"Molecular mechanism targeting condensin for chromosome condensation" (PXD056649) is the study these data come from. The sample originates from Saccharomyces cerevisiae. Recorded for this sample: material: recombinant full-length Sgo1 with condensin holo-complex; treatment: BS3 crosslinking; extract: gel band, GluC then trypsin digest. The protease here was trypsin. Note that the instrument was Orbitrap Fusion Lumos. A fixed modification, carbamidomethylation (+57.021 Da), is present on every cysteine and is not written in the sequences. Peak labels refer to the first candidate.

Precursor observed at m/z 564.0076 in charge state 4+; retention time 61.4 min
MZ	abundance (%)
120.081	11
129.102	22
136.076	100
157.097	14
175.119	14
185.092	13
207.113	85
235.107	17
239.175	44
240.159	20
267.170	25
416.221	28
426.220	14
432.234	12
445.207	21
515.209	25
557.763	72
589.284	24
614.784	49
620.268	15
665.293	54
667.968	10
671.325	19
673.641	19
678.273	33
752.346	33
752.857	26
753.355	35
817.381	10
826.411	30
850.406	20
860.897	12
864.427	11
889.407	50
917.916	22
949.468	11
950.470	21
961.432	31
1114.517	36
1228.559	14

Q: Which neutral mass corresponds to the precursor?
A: 2252.001 Da, where the mass equals 4 times (m/z − 1.00728).

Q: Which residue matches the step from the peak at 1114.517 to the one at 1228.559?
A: Spacing 114.042 -> asparagine (N), residue mass 114.043.

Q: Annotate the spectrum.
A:
175.12 → y1 +R
426.22 → y3 +HN
589.28 → y4 +Y
752.35 → y5 +Y
889.41 → y6 +H
445.21 → y6^2
1114.52 → y8 +PQ
557.76 → y8^2
1228.56 → y9 +N
614.78 → y9^2
671.33 → y10^2 +I
752.86 → y11^2 +Y
817.38 → y12^2 +E
860.90 → y13^2 +S
917.92 → y14^2 +N
961.43 → y15^2 +S
673.64 → y16^3 +P
235.11 → b2 +AY
620.27 → b6
207.11 → a2
157.10 → internal PS-CO
185.09 → internal PS
515.21 → internal PSNSE
678.27 → internal PSNSEY
136.08 → immonium Y
753.36 → y11^2 iso1

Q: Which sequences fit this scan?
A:
* AYPSNSEYINPQHYYHNR (confidence 99%)

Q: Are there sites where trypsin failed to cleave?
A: No, none.

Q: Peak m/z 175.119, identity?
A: The peak at m/z 175.119 comes from y1, that is, the last residue (R), charge 1+.

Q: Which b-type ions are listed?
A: b2 and b6.